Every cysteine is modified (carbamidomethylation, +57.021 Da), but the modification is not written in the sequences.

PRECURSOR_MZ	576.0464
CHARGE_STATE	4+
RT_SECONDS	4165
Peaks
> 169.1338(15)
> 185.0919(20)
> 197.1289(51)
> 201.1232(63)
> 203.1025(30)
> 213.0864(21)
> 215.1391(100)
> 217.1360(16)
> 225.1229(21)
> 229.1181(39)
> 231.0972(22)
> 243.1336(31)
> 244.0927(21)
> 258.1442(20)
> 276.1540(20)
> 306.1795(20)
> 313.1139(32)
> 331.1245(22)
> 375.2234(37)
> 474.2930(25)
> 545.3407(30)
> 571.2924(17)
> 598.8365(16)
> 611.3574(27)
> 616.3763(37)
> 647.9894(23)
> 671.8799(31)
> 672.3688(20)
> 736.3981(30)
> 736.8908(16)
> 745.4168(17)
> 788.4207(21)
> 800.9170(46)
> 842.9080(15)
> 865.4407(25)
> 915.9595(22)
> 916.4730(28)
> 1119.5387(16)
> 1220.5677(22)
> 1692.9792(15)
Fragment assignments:
276.1540 → y2
375.2234 → y3
474.2930 → y4
611.3574 → y5
306.1795 → y5^2
671.8799 → y11^2
736.3981 → y12^2
800.9170 → y13^2
865.4407 → y14^2
915.9595 → y15^2
243.1336 → b2
258.1442 → y2-H2O
225.1229 → b2-H2O
215.1391 → a2
201.1232 → int. VE-CO
203.1025 → int. ET-CO
213.0864 → int. ET-H2O
229.1181 → int. VE
231.0972 → int. ET
Plausible peptides:
* ELVETEEEFSRDLLHVVEK, 0.99
Modifications: none
Elemental formula: C101H161N25O36
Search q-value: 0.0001
Taxon: Drosophila melanogaster
Order not fixed by the main ion series: E1-L2, V3-E4, F9-L14, E18-K19

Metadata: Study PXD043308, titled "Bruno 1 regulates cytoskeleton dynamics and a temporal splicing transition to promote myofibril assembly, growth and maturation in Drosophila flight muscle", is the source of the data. The sample was sourced from Drosophila melanogaster. The study examines how the CELF family RNA-binding protein Bruno 1 (Bru1) controls myofibril assembly, growth and maturation and a developmental splicing transition in Drosophila indirect flight muscle. Whole-proteome label-free mass spectrometry compared control (w1118) and bru1 mutant (bru1M2) flight muscle at 72 h after puparium formation and in 1-day adults, with 4 biological replicates per genotype, alongside mRNA-Seq. Experimental condition: material: flight muscle. Digestion of the proteins employed trypsin. Setup: Q Exactive HF, HCD.